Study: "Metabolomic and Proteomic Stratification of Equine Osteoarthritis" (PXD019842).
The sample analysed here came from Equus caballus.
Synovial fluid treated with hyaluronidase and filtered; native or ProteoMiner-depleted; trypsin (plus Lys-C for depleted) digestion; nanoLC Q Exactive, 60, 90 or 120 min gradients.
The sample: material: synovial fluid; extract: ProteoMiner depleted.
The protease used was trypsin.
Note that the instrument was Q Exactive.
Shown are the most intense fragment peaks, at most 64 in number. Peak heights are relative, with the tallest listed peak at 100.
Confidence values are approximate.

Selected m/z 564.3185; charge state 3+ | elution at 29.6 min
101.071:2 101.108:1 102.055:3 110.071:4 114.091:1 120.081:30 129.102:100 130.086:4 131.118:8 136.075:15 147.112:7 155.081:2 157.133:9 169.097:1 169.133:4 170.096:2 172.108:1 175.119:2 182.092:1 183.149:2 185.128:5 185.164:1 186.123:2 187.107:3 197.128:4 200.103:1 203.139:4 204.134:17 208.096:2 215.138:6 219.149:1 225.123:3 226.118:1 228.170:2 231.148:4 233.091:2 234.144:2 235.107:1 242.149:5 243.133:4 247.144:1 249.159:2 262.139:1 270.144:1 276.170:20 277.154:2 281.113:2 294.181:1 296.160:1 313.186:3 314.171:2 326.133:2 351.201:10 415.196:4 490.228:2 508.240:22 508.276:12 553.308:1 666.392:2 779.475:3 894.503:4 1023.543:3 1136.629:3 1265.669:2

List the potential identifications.
1. IQAIELEDLLRYSK - 0.99

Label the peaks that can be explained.
147.11 [y1], 234.14 [y2], 553.31 [y4], 277.15 [y4²⁺], 666.39 [y5], 779.48 [y6], 894.50 [y7], 1023.54 [y8], 1136.63 [y9], 1265.67 [y10], 242.15 [b2], 313.19 [b3], 129.10 [y1-H2O], 130.09 [y1-NH3], 225.12 [b2-NH3], 296.16 [b3-NH3], 101.07 [Imm-Q], 101.11 [Imm-K], 102.06 [Imm-E], 136.08 [Imm-Y]

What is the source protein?
Biglycan (BGN, O46403), residues 245 to 258.

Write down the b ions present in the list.
b2 and b3.